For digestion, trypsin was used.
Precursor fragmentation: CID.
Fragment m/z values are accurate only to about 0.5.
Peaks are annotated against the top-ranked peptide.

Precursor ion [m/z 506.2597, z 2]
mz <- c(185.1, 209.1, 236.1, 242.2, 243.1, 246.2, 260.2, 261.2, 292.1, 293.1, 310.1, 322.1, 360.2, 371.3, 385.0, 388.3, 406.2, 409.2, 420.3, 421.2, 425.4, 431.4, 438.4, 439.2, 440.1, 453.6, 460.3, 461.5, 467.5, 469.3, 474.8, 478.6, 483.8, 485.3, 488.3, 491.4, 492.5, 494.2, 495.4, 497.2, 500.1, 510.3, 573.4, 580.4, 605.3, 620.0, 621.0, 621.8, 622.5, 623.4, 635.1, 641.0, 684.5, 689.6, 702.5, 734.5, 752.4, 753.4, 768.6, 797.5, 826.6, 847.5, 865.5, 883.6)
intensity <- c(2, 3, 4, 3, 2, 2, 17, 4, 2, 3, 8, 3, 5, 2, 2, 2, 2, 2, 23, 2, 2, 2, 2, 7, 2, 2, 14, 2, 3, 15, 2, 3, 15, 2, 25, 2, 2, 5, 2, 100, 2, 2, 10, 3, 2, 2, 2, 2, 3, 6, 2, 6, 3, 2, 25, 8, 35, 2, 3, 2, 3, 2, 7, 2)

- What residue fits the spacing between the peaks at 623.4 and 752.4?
  Gap 129.0: glutamate (E), residue mass 129.0.

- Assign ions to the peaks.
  {"260.2": "y2", "573.4": "y5", "702.5": "y6", "420.3": "y7 2+", "310.1": "b2", "439.2": "b3", "510.3": "b4", "623.4": "b5", "752.4": "b6", "865.5": "b7", "242.2": "y2-H2O", "485.3": "y4-NH3", "684.5": "y6-H2O", "734.5": "b6-H2O", "847.5": "b7-H2O", "497.2": "parent-H2O 2+", "440.1": "b3 isotope", "753.4": "b6 isotope"}

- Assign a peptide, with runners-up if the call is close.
  1) (cam)-DHEALEIK (confidence 90%)